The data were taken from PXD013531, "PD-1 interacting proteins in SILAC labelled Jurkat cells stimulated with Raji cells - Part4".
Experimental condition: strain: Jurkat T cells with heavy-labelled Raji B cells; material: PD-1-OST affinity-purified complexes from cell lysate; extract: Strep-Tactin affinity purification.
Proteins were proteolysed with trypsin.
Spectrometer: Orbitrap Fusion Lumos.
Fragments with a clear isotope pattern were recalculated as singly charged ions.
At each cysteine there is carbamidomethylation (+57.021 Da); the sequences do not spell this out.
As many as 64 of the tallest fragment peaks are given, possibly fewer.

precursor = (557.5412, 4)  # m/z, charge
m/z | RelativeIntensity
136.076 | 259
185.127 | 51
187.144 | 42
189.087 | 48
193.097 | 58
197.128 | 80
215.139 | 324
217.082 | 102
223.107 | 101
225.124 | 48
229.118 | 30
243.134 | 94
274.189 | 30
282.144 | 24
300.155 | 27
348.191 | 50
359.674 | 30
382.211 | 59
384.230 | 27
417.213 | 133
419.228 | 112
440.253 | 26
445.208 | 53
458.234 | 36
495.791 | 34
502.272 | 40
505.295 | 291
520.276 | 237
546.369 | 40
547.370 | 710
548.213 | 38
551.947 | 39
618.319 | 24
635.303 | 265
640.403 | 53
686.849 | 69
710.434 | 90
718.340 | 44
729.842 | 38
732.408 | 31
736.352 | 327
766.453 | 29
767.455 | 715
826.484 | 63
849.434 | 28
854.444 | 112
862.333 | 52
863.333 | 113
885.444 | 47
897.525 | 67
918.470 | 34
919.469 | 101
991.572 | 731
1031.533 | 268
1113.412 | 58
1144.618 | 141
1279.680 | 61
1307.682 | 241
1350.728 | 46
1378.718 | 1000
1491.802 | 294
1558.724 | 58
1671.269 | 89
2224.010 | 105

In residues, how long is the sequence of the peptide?
Residue count: 18.

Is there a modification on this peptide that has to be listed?
Reportable modification: yes; a heavy SILAC label on K1, a heavy SILAC label on R2 and a heavy SILAC label on R18.

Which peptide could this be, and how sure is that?
K[+8.0142]R[+10.0083]HEMPPHIYAITDTAYR[+10.0083]
Match confidence: 0.99

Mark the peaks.
185.127: y1, 348.191: y2, 419.228: y3, 520.276: y4, 635.303: y5, 736.352: y6, 849.434: y7, 1031.533: b8, 1144.618: b9, 382.211: b9+++, 1307.682: b10, 1378.718: b11, 1491.802: b12, 854.444: b14++, 718.340: y6-H2O, 359.674: y6-H2O++, 1279.680: a10, 1350.728: a11, 187.144: int IT-CO, 189.087: int TD-CO, 197.128: int IT-H2O, 215.139: int IT, 217.082: int TD, 136.076: imm(Y)

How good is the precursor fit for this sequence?
Against the calculated m/z of 557.5413, the error is -0.2 ppm.

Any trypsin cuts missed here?
Missed cleavages: none.

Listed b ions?
b8, b9, b10, b11, b12 and b14.

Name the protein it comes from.
Myosin-9 (MYH9, P35579), residues 142 to 159.